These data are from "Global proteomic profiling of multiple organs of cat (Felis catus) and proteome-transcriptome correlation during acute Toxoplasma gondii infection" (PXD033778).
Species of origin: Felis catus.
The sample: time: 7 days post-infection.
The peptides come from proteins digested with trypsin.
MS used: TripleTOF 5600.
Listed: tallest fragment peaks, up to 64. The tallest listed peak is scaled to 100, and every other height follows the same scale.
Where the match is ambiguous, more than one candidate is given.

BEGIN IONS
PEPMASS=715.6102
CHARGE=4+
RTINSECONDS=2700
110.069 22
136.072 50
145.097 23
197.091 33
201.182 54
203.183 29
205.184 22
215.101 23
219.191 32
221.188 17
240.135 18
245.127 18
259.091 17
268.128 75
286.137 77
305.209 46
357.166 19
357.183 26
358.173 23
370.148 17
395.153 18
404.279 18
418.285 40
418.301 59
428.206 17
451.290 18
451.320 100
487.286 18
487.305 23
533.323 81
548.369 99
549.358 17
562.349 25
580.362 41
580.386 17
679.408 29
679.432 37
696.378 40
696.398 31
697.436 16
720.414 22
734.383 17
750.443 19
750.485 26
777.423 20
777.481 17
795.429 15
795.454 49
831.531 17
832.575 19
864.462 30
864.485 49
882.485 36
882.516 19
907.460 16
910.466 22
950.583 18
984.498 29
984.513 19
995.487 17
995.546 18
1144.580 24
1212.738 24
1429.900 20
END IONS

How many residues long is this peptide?
19 residues.

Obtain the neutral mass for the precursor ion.
M = (m/z − 1.00728) × 4 = 2858.412 Da.

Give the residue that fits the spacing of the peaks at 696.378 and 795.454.
Peak-to-peak difference 99.076; matches valine (V), residue mass 99.068.

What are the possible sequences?
[iTRAQ8plex]-LDYVSMMC[Carbamidomethyl]NEQAYSLAVEK[iTRAQ8plex] - 0.99

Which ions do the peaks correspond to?
b1 (418.301); y1 (451.320); b2 (533.323); y2-18 (562.349); y2 (580.362); y3 (679.432); b3 (696.378); b4 (795.454); b5-18 (864.485); b5 (882.485); y6 (950.583); b7 (1144.580)

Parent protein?
NADH dehydrogenase [ubiquinone] iron-sulfur protein 2, mitochondrial (NDUFS2, A0ABI7XYQ6), residues 206 to 224.

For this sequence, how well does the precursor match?
A theoretical m/z of 715.6101 puts the error at +0.1 ppm.

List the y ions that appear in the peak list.
y1, y2, y3 and y6.